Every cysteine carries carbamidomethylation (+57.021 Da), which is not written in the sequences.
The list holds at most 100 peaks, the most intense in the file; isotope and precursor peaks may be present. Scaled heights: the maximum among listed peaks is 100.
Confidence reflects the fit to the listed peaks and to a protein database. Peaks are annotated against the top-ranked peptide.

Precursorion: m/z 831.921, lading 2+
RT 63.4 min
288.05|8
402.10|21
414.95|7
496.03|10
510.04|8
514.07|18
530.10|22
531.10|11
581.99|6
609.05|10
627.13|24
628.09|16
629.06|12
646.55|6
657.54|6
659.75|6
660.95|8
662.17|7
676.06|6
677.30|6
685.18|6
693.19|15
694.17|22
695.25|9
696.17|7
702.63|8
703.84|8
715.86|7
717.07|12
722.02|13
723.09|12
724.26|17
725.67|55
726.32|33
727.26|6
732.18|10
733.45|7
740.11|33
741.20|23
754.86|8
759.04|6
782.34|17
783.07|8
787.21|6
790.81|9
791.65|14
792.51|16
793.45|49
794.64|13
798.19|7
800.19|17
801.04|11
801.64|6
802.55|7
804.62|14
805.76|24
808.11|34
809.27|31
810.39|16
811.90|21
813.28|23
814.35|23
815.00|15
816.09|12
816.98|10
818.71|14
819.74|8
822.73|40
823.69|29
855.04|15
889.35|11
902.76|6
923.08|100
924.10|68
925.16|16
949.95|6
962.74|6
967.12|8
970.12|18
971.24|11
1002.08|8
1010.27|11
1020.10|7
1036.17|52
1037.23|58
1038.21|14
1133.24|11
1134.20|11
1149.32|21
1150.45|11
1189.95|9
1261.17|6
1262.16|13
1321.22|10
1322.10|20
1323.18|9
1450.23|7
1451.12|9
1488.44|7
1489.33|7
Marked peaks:
923.08	y7
924.10	y7+i
725.67	y12^2
1036.17	y8
822.73	parent-H2O^2
808.11	y6
740.11	b7
627.13	b6
530.10	y4
1149.32	y9
402.10	y3
970.12	b9
514.07	b5
782.34	y13^2
693.19	y5
855.04	b8
722.02	b7-H2O
1133.24	b10
971.24	b9+i
1150.45	y9+i
609.05	b6-H2O
496.03	b5-H2O
1321.22	y11
288.05	y2
1488.44	b13
1450.23	y12
1489.33	b13+i
676.06	y5-NH3
1261.17	b11
Putative peptide: VIEGDLLDDYQNLR, probability 0.99
Modified residues: none; Calculated monoisotopic mass: 1661.8261 Da; Matched intensity: 42%; Backbone bonds with an ion: 12 of 13; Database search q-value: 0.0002; Observed mass: 1661.827 Da; Order not shown by the fragments: G4-D5

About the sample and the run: Proteolysis was carried out with trypsin. Method used for fragmentation: CID. MS2 resolution: low (0.5 m/z tolerance).